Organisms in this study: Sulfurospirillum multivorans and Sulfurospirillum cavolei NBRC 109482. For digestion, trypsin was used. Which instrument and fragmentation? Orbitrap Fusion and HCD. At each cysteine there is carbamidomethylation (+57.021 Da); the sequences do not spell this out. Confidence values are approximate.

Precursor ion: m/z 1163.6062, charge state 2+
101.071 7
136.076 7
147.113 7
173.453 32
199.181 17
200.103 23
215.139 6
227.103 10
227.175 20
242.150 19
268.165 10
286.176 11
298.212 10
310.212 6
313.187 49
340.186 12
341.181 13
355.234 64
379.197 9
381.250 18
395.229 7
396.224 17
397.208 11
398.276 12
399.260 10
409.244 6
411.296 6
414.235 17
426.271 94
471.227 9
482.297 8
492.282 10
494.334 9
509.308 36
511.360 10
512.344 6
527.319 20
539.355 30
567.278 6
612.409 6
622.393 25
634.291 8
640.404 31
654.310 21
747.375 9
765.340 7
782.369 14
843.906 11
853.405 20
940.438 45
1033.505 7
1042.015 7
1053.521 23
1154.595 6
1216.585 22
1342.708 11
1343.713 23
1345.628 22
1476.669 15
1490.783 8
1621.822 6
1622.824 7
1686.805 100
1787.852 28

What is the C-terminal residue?
Lysine, i.e. K.

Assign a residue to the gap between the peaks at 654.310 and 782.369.
The peaks are 128.059 apart, matching glutamine (Q) with residue mass 128.059.

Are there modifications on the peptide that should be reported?
No, none to report.

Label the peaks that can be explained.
[(147.113, "y1"), (395.229, "y3"), (567.278, "y5"), (654.310, "y6"), (782.369, "y7"), (853.405, "y8"), (940.438, "y9"), (1053.521, "y10"), (1216.585, "y11"), (1345.628, "y12"), (1476.669, "y13"), (1686.805, "y15"), (843.906, "y15++"), (1787.852, "y16"), (227.175, "b2"), (355.234, "b3"), (426.271, "b4"), (539.355, "b5"), (640.404, "b6"), (765.340, "y7-NH3"), (1042.015, "y19-NH3++"), (409.244, "b4-NH3"), (622.393, "b6-H2O"), (199.181, "a2"), (398.276, "a4"), (511.360, "a5"), (612.409, "a6"), (1154.595, "parent-H2O++"), (200.103, "internal QA"), (215.139, "internal LT"), (242.150, "internal IQ"), (268.165, "internal ALT-H2O"), (286.176, "internal ALT"), (313.187, "internal IQA"), (414.235, "internal QALT"), (471.227, "internal PLME"), (634.291, "internal PLMEY"), (747.375, "internal PLMEYL"), (101.071, "imm. Q"), (136.076, "imm. Y")]

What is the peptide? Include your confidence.
IIQALTPLMEYLSAQSGDTFK
Probability: 0.99

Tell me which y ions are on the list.
y1, y3, y5, y6, y7, y8, y9, y10, y11, y12, y13, y15 and y16.

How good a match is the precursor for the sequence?
Since the calculated m/z is 1163.6036, the error works out to +2.2 ppm.

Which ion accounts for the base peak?
m/z 1686.805 is identified as y15, representing the last 15 residues (PLMEYLSAQSGDTFK), charge 1+.

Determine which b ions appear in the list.
b2, b3, b4, b5 and b6.